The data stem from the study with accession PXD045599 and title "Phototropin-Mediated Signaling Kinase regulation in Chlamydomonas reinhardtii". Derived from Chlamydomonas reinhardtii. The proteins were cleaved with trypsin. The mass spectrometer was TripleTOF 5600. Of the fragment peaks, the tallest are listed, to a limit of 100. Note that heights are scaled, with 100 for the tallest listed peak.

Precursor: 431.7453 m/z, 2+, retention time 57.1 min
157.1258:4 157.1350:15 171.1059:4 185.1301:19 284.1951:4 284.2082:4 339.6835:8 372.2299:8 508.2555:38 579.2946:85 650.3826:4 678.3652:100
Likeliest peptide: ALVAFEGR (high, 90%)
Modifications: none
Chemical formula: C39H63N11O11
Precursor mass error: +6.0 ppm
Bonds covered: 3 of 7
Taxon: Chlamydomonas reinhardtii
Observed mass: 861.476 Da
Explained peaks: y4 508.26; y5 579.29; y6 678.37; y6(2+) 339.68; b2 185.13; b3 284.20; a2 157.14